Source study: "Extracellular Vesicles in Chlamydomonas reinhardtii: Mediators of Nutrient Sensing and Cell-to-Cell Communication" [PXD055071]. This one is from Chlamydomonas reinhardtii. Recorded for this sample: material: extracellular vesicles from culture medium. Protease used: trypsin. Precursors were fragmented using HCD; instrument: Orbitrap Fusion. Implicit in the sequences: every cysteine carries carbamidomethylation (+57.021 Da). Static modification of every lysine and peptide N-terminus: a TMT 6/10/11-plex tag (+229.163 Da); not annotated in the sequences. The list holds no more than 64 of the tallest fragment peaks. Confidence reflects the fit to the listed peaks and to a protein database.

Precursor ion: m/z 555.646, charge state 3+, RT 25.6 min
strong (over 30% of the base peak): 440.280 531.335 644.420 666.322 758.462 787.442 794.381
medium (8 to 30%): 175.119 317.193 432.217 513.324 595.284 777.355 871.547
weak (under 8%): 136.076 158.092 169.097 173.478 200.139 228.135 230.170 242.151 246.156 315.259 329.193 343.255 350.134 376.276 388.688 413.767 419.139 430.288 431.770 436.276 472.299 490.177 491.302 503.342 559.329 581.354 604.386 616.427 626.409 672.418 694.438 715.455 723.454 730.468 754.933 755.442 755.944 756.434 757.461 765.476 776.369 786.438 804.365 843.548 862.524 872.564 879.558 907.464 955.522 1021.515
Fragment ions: {"b5": 758.462, "y6": 666.322, "b3": 531.335, "y7": 794.381, "b4": 644.420, "y5": 595.284, "y7-NH3": 777.355, "y3": 317.193, "b6": 871.547, "b3-H2O": 513.324, "y4": 432.217, "y1": 175.119, "y8": 907.464, "a5": 730.468, "b1": 343.255, "y7-H2O": 776.369, "b2": 430.288, "intact tag": 230.170, "a4": 616.427, "y7-H2O(2+)": 388.688, "Imm-Y": 136.076, "int(LN-CO)": 200.139, "int(LN)": 228.135, "b4-H2O": 626.409, "int(IQ)": 242.151, "int(AYD)": 350.134, "a3": 503.342, "y9": 1021.515, "a6": 843.548, "a1": 315.259, "y2": 246.156, "y1-NH3": 158.092}
Likeliest peptide: LSTLNIQAYDAAR
Confidence: confident
Formula: C70[13C]4H122N19[15N]O23 | Theoretical neutral mass: 1663.9096 Da | Bonds covered: 12 of 12 | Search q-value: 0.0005 | From protein: Fe-assimilating protein 1 (h43, Q9LD42) | Taxon: Chlamydomonas reinhardtii | Precursor neutral mass: 1663.916 Da | Stretches of unproven order: none